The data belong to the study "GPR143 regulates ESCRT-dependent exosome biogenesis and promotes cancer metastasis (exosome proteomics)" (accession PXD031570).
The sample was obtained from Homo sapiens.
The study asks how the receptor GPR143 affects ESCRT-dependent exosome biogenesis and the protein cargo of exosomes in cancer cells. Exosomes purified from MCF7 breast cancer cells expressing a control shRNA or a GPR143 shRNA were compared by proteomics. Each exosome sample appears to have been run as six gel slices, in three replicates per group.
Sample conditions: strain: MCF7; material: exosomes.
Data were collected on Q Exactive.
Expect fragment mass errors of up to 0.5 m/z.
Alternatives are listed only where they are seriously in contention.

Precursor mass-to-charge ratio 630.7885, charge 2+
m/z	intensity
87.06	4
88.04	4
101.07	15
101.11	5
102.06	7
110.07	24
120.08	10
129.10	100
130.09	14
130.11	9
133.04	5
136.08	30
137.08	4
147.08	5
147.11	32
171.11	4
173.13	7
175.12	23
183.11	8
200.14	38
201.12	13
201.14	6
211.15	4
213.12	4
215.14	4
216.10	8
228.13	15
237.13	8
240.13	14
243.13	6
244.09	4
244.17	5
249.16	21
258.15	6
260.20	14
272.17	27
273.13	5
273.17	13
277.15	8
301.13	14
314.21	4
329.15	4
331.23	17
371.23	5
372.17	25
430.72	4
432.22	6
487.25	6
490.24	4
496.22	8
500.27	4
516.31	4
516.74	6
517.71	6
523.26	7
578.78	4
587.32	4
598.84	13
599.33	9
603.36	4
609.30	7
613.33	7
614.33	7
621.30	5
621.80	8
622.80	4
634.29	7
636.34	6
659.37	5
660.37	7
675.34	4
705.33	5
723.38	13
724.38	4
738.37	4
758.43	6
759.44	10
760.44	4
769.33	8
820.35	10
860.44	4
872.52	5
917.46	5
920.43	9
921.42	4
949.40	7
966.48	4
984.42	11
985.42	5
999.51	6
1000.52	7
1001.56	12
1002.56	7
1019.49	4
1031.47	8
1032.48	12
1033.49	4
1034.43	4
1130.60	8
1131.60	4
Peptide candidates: {"EVC[Carbamidomethyl]QLGAY[Phospho]LK": "almost certain"}
Mods: carbamidomethylation on C3 and phosphorylation on Y8 | Precursor error: +0.3 ppm | Matched intensity: 25% | Backbone bonds with an ion: 5 of 9 | Precursor neutral mass: 1259.562 Da
Fragment annotation: 129.10 [y1-H2O] | 147.11 [y1] | 260.20 [y2] | 1032.48 [y8] | 1001.56 [b8] | 984.42 [b8-NH3] | 621.80 [p-H2O(2+)] | 1002.56 [b8 13C] | 758.43 [b7] | 243.13 [y2-NH3] | 872.52 [y7] | 371.23 [b3-H2O] | 985.42 [b8-NH3 13C] | 1033.49 [y8 13C] | 500.27 [b4-NH3] | 211.15 [b2-H2O]